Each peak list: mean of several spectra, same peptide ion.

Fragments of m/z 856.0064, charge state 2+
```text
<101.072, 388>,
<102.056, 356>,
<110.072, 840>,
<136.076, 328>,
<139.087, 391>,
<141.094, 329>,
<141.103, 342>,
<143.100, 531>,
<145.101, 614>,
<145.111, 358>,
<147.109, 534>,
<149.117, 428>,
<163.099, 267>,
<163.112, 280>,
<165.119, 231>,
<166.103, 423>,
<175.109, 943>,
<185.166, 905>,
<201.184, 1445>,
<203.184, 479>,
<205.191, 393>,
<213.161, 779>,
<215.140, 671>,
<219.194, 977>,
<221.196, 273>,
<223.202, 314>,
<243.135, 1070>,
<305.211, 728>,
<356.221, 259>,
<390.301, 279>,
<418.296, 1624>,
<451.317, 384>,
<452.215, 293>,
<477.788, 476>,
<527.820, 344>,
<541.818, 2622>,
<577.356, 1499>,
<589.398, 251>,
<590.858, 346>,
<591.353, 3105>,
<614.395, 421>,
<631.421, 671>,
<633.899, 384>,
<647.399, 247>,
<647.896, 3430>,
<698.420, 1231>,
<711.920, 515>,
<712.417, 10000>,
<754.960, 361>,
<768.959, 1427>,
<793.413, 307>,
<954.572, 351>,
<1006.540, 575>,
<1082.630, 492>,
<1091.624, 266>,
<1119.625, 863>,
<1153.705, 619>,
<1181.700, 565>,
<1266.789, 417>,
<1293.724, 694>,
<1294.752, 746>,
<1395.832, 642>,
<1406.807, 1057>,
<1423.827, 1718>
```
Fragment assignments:
101.07,immonium Q
102.06,immonium E
175.11,y2
185.17,int VL-CO
213.16,int VL
215.14,int LE-CO
243.14,int LE
305.21,cleaved tag
356.22,int LEI
390.30,a1
418.30,b1
452.22,int PPEQ
477.79,b6^2
541.82,b7^2
591.35,b8^2
614.40,b3-NH3
631.42,b3
647.90,b9^2
712.42,b10^2
768.96,b11^2
954.57,b6
1082.63,b7
1153.71,a8
1181.70,b8
1293.72,y12
1395.83,a10
1406.81,b10-NH3
1423.83,b10
Best match: (itraq8)-IGRPPEQVLEIVG
Est. probability: 99%
PTMs: an iTRAQ 8-plex tag on the N-terminus
Explained intensity: 66%
Cleavages seen: 8 of 12

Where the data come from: The sample under study is from Escherichia coli. These are HCD spectra.